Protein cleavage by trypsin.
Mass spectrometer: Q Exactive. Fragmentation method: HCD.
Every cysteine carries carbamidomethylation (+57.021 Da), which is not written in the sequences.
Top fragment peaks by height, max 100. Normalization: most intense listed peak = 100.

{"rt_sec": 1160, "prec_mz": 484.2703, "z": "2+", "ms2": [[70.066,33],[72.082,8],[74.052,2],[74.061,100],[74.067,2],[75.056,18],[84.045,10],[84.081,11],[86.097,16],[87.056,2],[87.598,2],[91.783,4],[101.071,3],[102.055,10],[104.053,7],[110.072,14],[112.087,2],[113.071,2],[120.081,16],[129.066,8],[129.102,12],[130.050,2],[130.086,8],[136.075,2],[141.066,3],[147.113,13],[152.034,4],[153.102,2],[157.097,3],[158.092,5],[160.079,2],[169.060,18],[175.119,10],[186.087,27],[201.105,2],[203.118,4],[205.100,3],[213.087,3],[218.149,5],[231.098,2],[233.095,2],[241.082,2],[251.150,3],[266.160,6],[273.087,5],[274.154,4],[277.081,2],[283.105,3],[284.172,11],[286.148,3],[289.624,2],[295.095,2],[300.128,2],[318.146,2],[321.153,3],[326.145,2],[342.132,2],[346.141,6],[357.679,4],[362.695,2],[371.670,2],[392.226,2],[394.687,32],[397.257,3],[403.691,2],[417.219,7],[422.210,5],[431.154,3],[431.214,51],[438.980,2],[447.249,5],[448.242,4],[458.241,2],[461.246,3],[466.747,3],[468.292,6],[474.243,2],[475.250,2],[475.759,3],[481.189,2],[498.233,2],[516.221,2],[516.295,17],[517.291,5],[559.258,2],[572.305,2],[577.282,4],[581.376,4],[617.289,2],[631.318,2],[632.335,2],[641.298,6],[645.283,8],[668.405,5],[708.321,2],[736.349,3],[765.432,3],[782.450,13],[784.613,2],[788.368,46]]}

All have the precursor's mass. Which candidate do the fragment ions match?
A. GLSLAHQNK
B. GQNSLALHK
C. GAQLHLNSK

B, sequence GQNSLALHK. Matching the b and y ions to the spectrum gives 1 for A, 9 for B and 2 for C.

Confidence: very strong, 99%
Peak assignments: 84.05 imm. Q-NH3, 84.08 imm. K-NH3, 86.10 imm. L/I, 87.06 imm. N, 101.07 imm. Q, 110.07 imm. H, 129.10 y1-H2O, 130.09 y1-NH3, 147.11 y1, 158.09 a2, 169.06 b2-NH3, 186.09 b2, 266.16 y2-H2O, 283.11 b3-NH3, 284.17 y2, 300.13 b3, 397.26 y3, 447.25 y8-NH3²⁺, 468.29 y4, 475.76 p-NH3²⁺, 581.38 y5, 668.41 y6, 782.45 y7